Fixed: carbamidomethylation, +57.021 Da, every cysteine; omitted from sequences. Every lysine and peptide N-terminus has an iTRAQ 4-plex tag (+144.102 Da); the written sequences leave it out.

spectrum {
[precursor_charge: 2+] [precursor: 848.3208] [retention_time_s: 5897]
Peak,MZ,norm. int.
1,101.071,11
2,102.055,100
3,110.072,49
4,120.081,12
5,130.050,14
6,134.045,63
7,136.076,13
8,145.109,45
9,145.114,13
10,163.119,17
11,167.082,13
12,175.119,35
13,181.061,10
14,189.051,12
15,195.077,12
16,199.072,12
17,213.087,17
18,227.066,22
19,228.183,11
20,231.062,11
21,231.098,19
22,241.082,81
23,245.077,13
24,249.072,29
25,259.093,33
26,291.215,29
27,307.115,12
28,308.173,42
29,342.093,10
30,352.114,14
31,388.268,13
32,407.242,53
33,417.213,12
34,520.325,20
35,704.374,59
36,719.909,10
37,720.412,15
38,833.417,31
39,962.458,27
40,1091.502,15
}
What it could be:
* YVIS[Phospho]DEEEEEDD, 99%
Error: +3.8 ppm | Share of listed intensity explained: 49% | Bonds covered: 5 of 11 | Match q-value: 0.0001 | From protein: RNA polymerase-associated protein LEO1 (Leo1, Q5XJE5) | Neutral mass: 1694.627 Da | Residues whose order the peaks leave open: S4-E10
Identified fragments: {"imm. E": 102.06, "y1": 134.05, "imm. Y": 136.08, "tag ion": 145.11, "y2-H2O": 231.06, "y2": 249.07, "b1": 308.17, "b2": 407.24, "b3": 520.33, "b5-H3PO4": 704.37, "b6-H3PO4": 833.42, "b7-H3PO4": 962.46, "b8-H3PO4": 1091.50}

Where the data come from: Taxon: Mus musculus. Conditions of this sample: material: primary astrocytes; extract: singly phosphorylated peptides; fraction: 2. Protein cleavage by trypsin. Instrument | Q Exactive.